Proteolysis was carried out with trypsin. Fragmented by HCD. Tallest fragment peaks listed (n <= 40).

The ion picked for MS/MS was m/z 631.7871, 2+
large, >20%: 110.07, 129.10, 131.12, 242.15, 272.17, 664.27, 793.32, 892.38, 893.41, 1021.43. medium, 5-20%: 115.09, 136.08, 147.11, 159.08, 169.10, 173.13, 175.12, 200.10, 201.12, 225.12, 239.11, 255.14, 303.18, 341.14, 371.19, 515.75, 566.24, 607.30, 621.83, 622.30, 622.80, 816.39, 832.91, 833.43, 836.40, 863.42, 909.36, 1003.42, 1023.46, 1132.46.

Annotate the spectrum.
y1 +R = 175.12, y2 +Q = 303.18, y5 +CEE = 664.27, y6 +E = 793.32, y7 +V = 892.38, y8 +E = 1021.43, b2 +LQ = 242.15, b3 +E = 371.19, y8-H2O = 1003.42, y9-NH3 = 1132.46, y9-H2O++ = 566.24, b2-NH3 = 225.12

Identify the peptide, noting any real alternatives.
LQEVECEEQR - 0.99